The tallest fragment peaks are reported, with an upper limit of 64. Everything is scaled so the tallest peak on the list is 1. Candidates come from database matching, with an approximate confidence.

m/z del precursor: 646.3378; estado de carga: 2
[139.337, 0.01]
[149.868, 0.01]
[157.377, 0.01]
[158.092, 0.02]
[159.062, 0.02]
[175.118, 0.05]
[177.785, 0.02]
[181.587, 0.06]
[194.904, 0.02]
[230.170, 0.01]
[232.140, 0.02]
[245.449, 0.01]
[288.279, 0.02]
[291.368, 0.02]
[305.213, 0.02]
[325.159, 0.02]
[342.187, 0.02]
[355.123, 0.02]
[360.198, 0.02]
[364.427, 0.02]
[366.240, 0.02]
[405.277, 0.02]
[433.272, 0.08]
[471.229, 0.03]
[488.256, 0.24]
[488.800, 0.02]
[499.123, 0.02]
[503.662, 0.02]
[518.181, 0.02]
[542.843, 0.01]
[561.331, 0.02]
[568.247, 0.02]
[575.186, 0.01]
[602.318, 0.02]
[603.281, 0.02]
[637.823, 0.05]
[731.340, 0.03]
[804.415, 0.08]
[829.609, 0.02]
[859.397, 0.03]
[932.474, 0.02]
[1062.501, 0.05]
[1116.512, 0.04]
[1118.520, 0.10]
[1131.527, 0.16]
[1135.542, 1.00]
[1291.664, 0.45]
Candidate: (tmtpro)-QQQDQQGR (prob. 99%)
PTMs: a TMTpro tag on the N-terminus
Share of listed intensity explained: 41%
Cleavages seen: 7 of 7
Protein's organism: Mus musculus
Observed mass: 1290.661 Da
Residues the ladder does not order: none
Peak identities: 158.09 = y1-NH3, 175.12 = y1, 232.14 = y2, 305.21 = whole tag, 342.19 = y3-H2O, 360.20 = y3, 405.28 = a1, 433.27 = b1, 471.23 = y4-NH3, 488.26 = y4, 561.33 = b2, 603.28 = y5, 637.82 = parent-NH3²⁺, 731.34 = y6, 804.42 = b4, 859.40 = y7, 932.47 = b5, 1291.66 = parent

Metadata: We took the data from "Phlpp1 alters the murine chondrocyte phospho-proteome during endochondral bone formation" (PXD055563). The sample derives from Mus musculus. Sample conditions: material: chondrocytes; extract: total protein (unenriched); fraction: 11. Proteins were subjected to digestion with trypsin. MS/MS acquired on Orbitrap Fusion Lumos.